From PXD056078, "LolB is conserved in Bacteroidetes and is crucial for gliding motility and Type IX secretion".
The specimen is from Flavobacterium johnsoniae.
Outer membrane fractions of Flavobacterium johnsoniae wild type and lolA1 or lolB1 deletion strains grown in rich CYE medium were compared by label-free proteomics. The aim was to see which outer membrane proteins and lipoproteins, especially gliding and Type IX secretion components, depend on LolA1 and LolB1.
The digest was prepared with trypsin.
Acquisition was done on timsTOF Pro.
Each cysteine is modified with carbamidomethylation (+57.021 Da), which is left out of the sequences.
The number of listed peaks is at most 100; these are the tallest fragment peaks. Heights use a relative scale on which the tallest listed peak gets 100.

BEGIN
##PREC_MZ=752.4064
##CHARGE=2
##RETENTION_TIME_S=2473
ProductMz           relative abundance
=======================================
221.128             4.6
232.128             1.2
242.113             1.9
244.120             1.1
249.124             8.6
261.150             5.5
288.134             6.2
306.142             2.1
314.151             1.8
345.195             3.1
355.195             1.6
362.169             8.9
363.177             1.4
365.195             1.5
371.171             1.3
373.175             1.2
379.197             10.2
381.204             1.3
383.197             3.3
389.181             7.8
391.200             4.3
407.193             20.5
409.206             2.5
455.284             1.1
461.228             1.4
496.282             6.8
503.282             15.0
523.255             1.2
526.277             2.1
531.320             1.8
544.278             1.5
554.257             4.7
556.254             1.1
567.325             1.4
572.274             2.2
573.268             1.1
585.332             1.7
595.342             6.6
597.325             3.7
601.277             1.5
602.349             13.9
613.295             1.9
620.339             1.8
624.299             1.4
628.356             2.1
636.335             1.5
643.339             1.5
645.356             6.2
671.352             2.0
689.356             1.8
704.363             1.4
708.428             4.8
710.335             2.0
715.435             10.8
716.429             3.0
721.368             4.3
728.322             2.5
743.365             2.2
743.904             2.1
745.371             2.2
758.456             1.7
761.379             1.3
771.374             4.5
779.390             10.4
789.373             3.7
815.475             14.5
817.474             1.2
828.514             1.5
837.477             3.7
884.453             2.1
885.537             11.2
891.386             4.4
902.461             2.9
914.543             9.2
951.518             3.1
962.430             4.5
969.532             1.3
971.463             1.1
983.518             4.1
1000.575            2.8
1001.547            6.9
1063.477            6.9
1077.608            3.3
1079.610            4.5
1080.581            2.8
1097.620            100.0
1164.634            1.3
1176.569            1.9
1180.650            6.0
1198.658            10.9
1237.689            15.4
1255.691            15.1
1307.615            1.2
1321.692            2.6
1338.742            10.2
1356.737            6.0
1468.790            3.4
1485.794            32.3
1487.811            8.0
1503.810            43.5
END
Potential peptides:
  EPLSYVGINSVGLR: 90%
Molecular formula: C67H110N18O21 | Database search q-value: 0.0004 | Observed mass: 1502.798 Da
Identified fragments: 409.206 [b4-H2O] | 531.320 [y5] | 572.274 [b5-H2O] | 645.356 [y6] | 671.352 [b6-H2O] | 689.356 [b6] | 743.904 [precursor-NH3++] | 758.456 [y7] | 815.475 [y8] | 914.543 [y9] | 1077.608 [y10] | 1164.634 [y11] | 1356.737 [y13-H2O] | 1503.810 [precursor]